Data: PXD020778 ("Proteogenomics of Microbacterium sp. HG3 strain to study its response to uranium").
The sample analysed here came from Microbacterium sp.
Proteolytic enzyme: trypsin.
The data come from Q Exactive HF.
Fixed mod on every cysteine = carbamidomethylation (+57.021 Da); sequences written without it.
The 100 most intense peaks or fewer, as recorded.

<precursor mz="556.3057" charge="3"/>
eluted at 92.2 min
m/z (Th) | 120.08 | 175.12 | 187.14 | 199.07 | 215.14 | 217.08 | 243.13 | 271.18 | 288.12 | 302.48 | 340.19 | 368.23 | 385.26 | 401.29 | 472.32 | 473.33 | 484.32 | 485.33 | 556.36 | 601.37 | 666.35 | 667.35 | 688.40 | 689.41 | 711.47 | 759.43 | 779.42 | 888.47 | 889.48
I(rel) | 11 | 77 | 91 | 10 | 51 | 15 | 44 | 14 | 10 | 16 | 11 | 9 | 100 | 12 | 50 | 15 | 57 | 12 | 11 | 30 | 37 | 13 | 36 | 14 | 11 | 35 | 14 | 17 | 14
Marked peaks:
| m/z | ion |
|---|---|
| 175.12 | y1 |
| 401.29 | y3 |
| 472.32 | y4 |
| 601.37 | y5 |
| 688.40 | y6 |
| 759.43 | y7 |
| 888.47 | y8 |
| 666.35 | b7 |
| 271.18 | y2-NH3 |
| 199.07 | int SE-H2O |
| 215.14 | int EL-CO |
| 217.08 | int SE |
| 243.13 | int EL |
| 288.12 | int EAS |
| 340.19 | int PEL |
| 473.33 | y4 M+1 |
| 667.35 | b7 M+1 |
| 689.41 | y6 M+1 |
| 889.48 | y8 M+1 |
Likeliest peptide: APSPELALEASEAIIR
Posterior probability: 0.50
Other candidates: APSPELAIEASEAIIR [0.50]
The sequence fits with Ile and with Leu.